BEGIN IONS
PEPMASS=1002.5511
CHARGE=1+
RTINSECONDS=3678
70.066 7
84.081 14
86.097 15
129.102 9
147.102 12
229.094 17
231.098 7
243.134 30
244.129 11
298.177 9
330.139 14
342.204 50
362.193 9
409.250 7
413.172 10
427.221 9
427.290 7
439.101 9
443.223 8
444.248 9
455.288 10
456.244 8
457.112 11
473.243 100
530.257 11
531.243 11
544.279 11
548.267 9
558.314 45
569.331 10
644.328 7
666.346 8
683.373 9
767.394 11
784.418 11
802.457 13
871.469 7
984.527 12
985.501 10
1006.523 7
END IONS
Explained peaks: L/I immonium = 86.097, b2 = 243.134, internal NNT = 330.139, b3 = 342.204, a4 = 427.290, internal INNT = 443.223, b4 = 455.288, internal EVIN = 456.244, y5-18 = 530.257, y5-17 = 531.243, y5 = 548.267, b5 = 569.331, y6-17 = 644.328, b6-17 = 666.346, b6 = 683.373, b7-17 = 767.394, b7 = 784.418, parent-18 = 984.527
Proposed peptides:
1. IEVINNTTV: confident, 99%
Formula: C43H75N11O16
Intensity explained: 41%
Bonds covered: 6 of 8
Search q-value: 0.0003
Source protein: Kinesin-like protein KIF23 (KIF23, Q02241)
Measured neutral mass: 1001.544 Da

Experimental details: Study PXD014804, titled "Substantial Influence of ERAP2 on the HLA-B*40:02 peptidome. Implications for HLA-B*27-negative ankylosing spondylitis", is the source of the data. The sample comes from Homo sapiens. Conditions of this sample: strain: HMy2.C1R transfected with HLA-B*40:02; material: B lymphoblastoid cells; extract: HLA class I-bound peptides (W6/32 immunoaffinity, acid elution). Proteolytic digestion was not part of the sample preparation. Spectra were recorded on Q Exactive using HCD fragmentation.